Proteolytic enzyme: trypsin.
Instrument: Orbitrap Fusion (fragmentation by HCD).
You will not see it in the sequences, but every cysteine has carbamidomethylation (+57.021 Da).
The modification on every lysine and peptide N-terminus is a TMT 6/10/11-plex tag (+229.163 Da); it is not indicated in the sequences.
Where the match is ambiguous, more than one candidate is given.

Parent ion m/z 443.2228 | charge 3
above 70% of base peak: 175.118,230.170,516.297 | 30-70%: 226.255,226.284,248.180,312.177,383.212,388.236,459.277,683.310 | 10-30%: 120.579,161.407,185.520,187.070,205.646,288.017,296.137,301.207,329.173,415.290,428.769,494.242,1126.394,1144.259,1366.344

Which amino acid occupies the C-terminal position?
Arginine [R].

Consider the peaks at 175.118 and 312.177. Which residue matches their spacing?
A gap of 137.059 fits histidine (H), residue mass 137.059.

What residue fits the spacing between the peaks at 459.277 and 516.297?
The residue mass of glycine (G) is 57.021, which matches the gap of 57.020.

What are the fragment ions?
175.118 y1
187.070 int(GE)
230.170 tag ion
301.207 b1
312.177 y2
383.212 y3
388.236 b2
459.277 b3
494.242 y4-NH3
516.297 b4
683.310 y6

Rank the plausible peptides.
ASAGEGDQAHR, secure

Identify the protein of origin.
Synemin (SYNM, O15061), residues 1507 to 1517.